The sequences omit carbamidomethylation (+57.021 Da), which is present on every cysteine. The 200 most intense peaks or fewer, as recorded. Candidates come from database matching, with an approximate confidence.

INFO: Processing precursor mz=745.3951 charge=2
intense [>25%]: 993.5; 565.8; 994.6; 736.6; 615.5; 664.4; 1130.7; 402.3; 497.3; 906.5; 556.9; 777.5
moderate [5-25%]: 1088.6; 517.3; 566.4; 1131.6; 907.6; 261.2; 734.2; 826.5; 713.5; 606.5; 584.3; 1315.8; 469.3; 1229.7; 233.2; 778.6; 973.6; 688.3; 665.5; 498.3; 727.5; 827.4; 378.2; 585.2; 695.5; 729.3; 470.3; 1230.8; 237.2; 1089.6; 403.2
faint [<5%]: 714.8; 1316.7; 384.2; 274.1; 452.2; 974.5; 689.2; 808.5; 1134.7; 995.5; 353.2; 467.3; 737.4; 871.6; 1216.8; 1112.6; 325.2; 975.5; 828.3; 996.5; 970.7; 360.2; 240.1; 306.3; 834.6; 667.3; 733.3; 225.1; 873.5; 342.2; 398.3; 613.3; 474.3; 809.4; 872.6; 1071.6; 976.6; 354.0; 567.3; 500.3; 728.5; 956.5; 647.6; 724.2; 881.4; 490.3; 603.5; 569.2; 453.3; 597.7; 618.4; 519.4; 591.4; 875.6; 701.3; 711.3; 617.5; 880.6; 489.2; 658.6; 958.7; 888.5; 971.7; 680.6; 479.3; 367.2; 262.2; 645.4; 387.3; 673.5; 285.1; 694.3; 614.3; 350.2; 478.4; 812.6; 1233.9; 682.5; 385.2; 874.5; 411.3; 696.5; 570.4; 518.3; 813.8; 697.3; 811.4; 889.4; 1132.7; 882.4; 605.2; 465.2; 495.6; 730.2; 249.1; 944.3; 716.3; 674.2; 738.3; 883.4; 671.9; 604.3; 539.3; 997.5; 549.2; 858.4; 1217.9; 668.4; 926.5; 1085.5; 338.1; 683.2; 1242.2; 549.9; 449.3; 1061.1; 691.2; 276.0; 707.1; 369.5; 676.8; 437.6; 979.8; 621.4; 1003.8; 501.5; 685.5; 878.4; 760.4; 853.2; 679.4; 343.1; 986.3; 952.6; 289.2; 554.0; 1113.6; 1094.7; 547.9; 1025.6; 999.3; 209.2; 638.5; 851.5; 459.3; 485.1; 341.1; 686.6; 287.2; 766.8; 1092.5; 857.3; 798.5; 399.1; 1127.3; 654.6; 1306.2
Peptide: FLVHSEIFDQVR (prob. 99%)
PTMs: none
Formula: C69H104N18O19
Error: +2.1 ppm
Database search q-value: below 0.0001
Assigned peaks: {"233.2": "a2+", "261.2": "b2+", "342.2": "b3-H2O+", "360.2": "b3+", "384.2": "y3-H2O+", "402.3": "y3+", "403.2": "y3+ isotope", "469.3": "a4+", "497.3": "b4+", "498.3": "b4+ isotope", "500.3": "y4-NH3+", "517.3": "y4+", "518.3": "y4+ isotope", "565.8": "y9++", "566.4": "b5-H2O+", "567.3": "b5-H2O+ isotope", "584.3": "b5+", "585.2": "b5+ isotope", "606.5": "y10-H2O++", "615.5": "y10++", "664.4": "y5+", "665.5": "y5+ isotope", "695.5": "b6-H2O+", "696.5": "b6-H2O+ isotope", "713.5": "b6+", "736.6": "precursor-H2O++", "777.5": "y6+", "778.6": "y6+ isotope", "808.5": "b7-H2O+", "809.4": "b7-H2O+ isotope", "826.5": "b7+", "827.4": "b7+ isotope", "888.5": "y7-H2O+", "906.5": "y7+", "907.6": "y7+ isotope", "973.6": "b8+", "974.5": "b8+ isotope", "993.5": "y8+", "994.6": "y8+ isotope", "1088.6": "b9+", "1089.6": "b9+ isotope", "1112.6": "y9-H2O+", "1130.7": "y9+", "1131.6": "y9+ isotope", "1216.8": "b10+", "1217.9": "b10+ isotope", "1229.7": "y10+", "1230.8": "y10+ isotope", "1315.8": "b11+", "1316.7": "b11+ isotope"}

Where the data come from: The origin of the sample is Cutibacterium granulosum DSM 20700. Protease for the digest: trypsin. The peptide ions were fragmented by CID; the mass spectrometer was Orbitrap Fusion Lumos. Fragment tolerance: 0.5 m/z.